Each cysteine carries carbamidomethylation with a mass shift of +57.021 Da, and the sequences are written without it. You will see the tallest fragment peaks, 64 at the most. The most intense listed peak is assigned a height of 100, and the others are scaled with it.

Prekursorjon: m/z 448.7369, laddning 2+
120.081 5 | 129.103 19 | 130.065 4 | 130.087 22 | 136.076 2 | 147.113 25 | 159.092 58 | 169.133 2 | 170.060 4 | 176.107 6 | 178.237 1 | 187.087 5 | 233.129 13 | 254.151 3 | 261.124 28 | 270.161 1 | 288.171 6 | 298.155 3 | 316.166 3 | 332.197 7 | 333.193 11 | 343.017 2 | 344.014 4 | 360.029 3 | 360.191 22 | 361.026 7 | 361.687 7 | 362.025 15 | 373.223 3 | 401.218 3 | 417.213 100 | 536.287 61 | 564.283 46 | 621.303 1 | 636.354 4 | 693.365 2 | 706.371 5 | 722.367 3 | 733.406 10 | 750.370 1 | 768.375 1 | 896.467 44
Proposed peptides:
1. YPVGFWK, very high, 98%
PTMs: none; Chemical formula: C47H61N9O9; Theoretical neutral mass: 895.4592 Da; Precursor error: +0.0 ppm; Explained intensity: 85%; Bonds covered: 6 of 6; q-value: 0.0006; Peptide ends: one end was not made by the enzyme; Order not fixed by the main ion series: none
Marked peaks: immonium F = 120.081 | y1-H2O = 129.103 | y1-NH3 = 130.087 | immonium Y = 136.076 | y1 = 147.113 | immonium W = 159.092 | a2 = 233.129 | int PVG = 254.151 | b2 = 261.124 | y2-NH3 = 316.166 | a3 = 332.197 | y2 = 333.193 | b3 = 360.191 | int PVGF = 401.218 | b4 = 417.213 | a5 = 536.287 | b5 = 564.283 | y5 = 636.354 | y6 = 733.406 | precursor = 896.467

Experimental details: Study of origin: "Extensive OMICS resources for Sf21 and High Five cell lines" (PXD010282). Species listed for the study: Spodoptera frugiperda and Trichoplusia ni. Recorded for this sample: strain: High Five; material: cells; extract: tryptic peptides, high pH reversed-phase prefractionated; method: MaxQuant Andromeda peak list, HCD FTMS. Peptides were produced with trypsin as the protease. Processing: isotope clusters collapsed and converted to charge 1; other peaks left as measured.